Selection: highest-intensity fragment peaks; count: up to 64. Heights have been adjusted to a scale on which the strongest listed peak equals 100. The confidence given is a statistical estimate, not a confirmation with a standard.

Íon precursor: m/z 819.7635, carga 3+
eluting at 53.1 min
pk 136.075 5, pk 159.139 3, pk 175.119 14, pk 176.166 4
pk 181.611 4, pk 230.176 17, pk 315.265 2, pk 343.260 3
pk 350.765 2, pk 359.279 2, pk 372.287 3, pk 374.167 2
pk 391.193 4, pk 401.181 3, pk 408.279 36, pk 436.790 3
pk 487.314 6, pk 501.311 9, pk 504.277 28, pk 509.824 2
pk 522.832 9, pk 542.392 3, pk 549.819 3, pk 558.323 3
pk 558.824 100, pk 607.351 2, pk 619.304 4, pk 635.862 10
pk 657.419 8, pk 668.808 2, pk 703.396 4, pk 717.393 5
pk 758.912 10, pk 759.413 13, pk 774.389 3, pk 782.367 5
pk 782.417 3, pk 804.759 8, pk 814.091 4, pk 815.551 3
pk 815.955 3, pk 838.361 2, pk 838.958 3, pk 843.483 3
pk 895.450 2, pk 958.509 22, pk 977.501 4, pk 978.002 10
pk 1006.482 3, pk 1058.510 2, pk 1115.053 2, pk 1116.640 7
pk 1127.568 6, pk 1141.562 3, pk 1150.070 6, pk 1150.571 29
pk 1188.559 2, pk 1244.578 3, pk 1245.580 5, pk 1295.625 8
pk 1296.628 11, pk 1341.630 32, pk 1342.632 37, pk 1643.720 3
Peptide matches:
  [+229.1629]-LK[+229.1629]DGEDPGYT[+27.9949]LYDLSER (good, 90%)
Mods: a TMT 6/10/11-plex tag on the N-terminus, a TMT 6/10/11-plex tag on K2 and formylation on T10
Molecular formula: C103[13C]8H171N23[15N]2O37
Calculated monoisotopic mass: 2456.2477 Da
Error: +8.5 ppm
Explained intensity: 62%
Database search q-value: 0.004
Protein: Glutamate decarboxylase beta (gadB, P69911)
Measured neutral mass: 2456.269 Da
Stretches of unproven order: S15-E16
Fragment matches: imm(Y) at 136.075, y1 at 175.119, a1 at 315.265, b1 at 343.260, b2^2+ at 350.765, y3-17 at 374.167, y3 at 391.193, b3^2+ at 408.279, b4^2+ at 436.790, b5^2+ at 501.311, y4 at 504.277, b6-18^2+ at 549.819, b6^2+ at 558.824, b7^2+ at 607.351, y5 at 619.304, b8^2+ at 635.862, b9^2+ at 717.393, y6 at 782.367, precursor-17^3+ at 814.091, b3 at 815.551, y7 at 895.450, b13^2+ at 977.501, b13^2+ iso1 at 978.002, y8-18 at 1006.482, b6 at 1116.640, y10 at 1244.578, y10 iso1 at 1245.580, y11 at 1341.630, y11 iso1 at 1342.632

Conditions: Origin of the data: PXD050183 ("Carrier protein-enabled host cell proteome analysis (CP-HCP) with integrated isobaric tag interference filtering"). Material from Escherichia coli was analysed. Digest: trypsin. Tandem mass spectra were obtained on Orbitrap Fusion by means of HCD fragmentation.